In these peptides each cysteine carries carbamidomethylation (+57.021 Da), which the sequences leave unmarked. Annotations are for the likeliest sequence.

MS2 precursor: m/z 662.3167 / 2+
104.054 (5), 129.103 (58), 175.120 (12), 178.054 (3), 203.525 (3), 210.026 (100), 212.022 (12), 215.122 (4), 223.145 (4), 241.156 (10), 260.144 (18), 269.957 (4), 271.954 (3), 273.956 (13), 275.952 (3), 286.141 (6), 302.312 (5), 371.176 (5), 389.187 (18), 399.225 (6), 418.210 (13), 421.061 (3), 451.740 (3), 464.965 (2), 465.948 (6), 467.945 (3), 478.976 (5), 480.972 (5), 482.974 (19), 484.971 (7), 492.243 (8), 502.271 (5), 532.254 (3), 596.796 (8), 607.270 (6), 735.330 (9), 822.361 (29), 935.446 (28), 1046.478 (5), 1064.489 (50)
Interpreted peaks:
175.120 → y1
492.243 → y4
607.270 → y5
735.330 → y6
822.361 → y7
935.446 → y8
1064.489 → y9
596.796 → y10 2+
260.144 → b2
389.187 → b3
502.271 → b4
1046.478 → y9-H2O
371.176 → b3-H2O
104.054 → imm M
What it could be:
1. MKELSQDSTER: near certain, 99%
Mods: none
Molecular formula: C52H90N16O22S
Mass error: +3.9 ppm
Bond coverage: 8 of 10
Protein: Spermine synthase (SMS, Q3SZA5)
Residues: 96-106
Taxon: Bos taurus
Measured neutral mass: 1322.619 Da

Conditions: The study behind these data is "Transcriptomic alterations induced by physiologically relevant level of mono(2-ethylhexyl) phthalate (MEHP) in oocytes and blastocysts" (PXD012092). The sample derives from Bos taurus. Sample details: material: in vitro matured oocytes (pool of 200). The peptides result from digestion with trypsin. Spectrometer: Q Exactive.